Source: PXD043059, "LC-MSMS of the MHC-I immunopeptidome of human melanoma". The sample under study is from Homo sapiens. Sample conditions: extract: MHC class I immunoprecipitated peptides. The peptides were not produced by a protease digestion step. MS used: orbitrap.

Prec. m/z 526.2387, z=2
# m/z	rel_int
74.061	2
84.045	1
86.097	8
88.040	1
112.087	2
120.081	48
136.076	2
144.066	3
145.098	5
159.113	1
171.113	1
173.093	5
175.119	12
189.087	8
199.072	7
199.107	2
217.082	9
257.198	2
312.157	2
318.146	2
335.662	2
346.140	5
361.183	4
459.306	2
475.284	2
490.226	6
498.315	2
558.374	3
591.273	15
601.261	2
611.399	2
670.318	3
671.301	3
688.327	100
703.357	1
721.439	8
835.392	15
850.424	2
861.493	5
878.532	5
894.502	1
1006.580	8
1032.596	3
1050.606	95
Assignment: DTFPTEADR [confident, 99%]
Molecular formula: C44H66N12O18 | Theoretical neutral mass: 1050.4618 Da | Error: +1.0 ppm | Protein: Cilia- and flagella-associated protein 77 (CFAP77, Q6ZQR2) | Position in protein: 286-294 | Protein's organism: Homo sapiens
Explained peaks: 175.119: y1 +R | 361.183: y3 +AD | 490.226: y4 +E | 591.273: y5 +T | 688.327: y6 +P | 835.392: y7 +F | 217.082: b2 +DT | 670.318: y6-H2O | 671.301: y6-NH3 | 335.662: y6-H2O++ | 199.072: b2-H2O | 346.140: b3-H2O | 88.040: a1 | 189.087: a2 | 171.113: PT-CO internal | 199.107: PT internal | 74.061: Imm-T | 84.045: Imm-E-H2O | 112.087: Imm-R-NH3 | 120.081: Imm-F